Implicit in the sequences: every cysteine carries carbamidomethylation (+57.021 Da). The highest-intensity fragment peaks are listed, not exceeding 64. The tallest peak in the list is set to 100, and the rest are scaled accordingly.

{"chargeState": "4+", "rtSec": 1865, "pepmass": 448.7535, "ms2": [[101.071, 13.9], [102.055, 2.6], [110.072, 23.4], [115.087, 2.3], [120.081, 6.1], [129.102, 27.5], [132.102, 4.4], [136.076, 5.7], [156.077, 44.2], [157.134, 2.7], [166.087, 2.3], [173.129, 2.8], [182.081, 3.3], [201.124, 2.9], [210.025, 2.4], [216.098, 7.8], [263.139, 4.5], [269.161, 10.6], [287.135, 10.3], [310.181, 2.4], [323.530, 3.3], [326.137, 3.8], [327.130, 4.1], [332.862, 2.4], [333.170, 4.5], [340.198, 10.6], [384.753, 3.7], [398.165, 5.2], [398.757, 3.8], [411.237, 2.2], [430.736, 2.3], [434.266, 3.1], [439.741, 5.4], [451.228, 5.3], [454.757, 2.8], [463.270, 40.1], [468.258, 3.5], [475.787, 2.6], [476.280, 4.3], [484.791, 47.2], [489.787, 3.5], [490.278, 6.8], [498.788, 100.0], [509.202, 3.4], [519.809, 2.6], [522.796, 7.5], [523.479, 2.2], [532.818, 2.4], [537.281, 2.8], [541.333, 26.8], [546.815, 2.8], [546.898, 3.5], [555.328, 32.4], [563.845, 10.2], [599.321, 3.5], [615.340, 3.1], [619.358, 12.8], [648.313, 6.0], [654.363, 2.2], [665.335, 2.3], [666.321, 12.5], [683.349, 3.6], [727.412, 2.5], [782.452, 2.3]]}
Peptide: NRRKAAVEALQSQALH
Chance of being right: 99%
Modifications: none; Chemical formula: C75H130N28O23; Monoisotopic mass: 1790.9864 Da; Precursor mass error: -0.8 ppm; Share of listed intensity explained: 61%; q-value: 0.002; Taxon: Homo sapiens
Assignments: 101.071 [imm Q] | 102.055 [imm E] | 110.072 [imm H] | 156.077 [y1] | 216.098 [internal QS] | 269.161 [y2] | 287.135 [internal SQA] | 332.862 [b9^3+] | 333.170 [y6-18^2+] | 340.198 [y3] | 451.228 [y4-17] | 454.757 [b8-17^2+] | 463.270 [b8^2+] | 468.258 [y4] | 489.787 [b9-18^2+] | 490.278 [b9-17^2+] | 498.788 [b9^2+] | 537.281 [y5-18] | 546.815 [b10-17^2+] | 555.328 [b10^2+] | 619.358 [b11^2+] | 654.363 [b12-17^2+] | 665.335 [y6-18] | 666.321 [y6-17] | 683.349 [y6]

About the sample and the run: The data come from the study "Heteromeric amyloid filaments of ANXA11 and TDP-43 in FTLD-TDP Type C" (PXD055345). Species of origin: Homo sapiens. The digest was prepared with chymotrypsin. For these measurements the instrument was Q Exactive Plus and fragmentation was done by HCD.